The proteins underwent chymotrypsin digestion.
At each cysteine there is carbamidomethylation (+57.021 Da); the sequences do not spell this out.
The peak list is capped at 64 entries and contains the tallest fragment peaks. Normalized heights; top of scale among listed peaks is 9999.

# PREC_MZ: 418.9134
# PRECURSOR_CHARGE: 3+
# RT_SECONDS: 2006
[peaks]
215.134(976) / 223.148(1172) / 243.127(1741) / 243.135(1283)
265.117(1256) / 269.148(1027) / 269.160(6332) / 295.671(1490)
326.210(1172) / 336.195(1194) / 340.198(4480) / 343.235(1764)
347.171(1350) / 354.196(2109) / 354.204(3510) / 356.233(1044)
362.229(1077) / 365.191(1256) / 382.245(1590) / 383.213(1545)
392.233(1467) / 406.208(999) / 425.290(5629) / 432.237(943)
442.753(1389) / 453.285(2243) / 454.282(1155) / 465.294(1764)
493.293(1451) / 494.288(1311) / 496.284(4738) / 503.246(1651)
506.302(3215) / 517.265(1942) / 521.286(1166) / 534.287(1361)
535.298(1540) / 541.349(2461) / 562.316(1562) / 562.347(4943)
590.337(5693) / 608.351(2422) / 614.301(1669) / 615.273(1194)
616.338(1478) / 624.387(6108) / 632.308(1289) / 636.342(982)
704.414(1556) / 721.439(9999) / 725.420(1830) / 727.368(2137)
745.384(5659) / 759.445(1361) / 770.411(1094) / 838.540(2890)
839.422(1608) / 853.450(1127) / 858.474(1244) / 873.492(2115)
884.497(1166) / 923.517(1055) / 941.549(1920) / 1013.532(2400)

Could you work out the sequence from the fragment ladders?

For the precursor at m/z 418.9134 in charge state 3+, the neutral mass is 1253.718 Da.

Here is the y series, read from the C-terminus and starting from water plus a proton (19.018):
y2 269.160: +250.142 = a gap, perhaps H + L/I
y3 382.245: +113.085 = L/I
y4 496.284: +114.039 = N
y5 624.387: +128.103 = K
y6 721.439: +97.052 = P
y7 884.497: +163.058 = Y
y8 1013.532: +129.035 = E
Between the last y ion and the whole peptide (MH+): 241.19 = a gap, perhaps K + L/I

Starting from a proton (1.007), the b series reads from the N-terminus:
b? 534.287: +533.280 = residues left unassigned
b? 759.445: +225.158 = a gap, perhaps K + P
b? 873.492: +114.047 = N
Mass difference, last b ion to MH+ minus H2O: 363.22 = residues left unassigned

These singly charged ions give only part of the sequence: <gap 241.19>EYPKNL<gap 250.142>. L stands for leucine or isoleucine, which have the same mass.

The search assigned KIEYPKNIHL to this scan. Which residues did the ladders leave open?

241.19 Da is KI, whose residues add up to 241.179.
250.142 Da is HL, whose residues add up to 250.143.
The whole peptide comes to 1253.713 Da, against 1253.718 measured.

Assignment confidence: firm
Matched peaks: 269.16 = y2+, 340.20 = internal-PKN, 343.24 = a3+, 354.20 = b3-NH3+, 365.19 = internal-NIH, 382.25 = y3+, 442.75 = y7++, 453.29 = internal-PKNI, 496.28 = y4+, 503.25 = internal-IEYP, 517.27 = b4-NH3+, 534.29 = b4+, 562.32 = b9++, 590.34 = internal-PKNIH, 624.39 = y5+, 704.41 = y6-NH3+, 721.44 = y6+, 759.45 = b6+, 873.49 = b7+, 884.50 = y7+, 1013.53 = y8+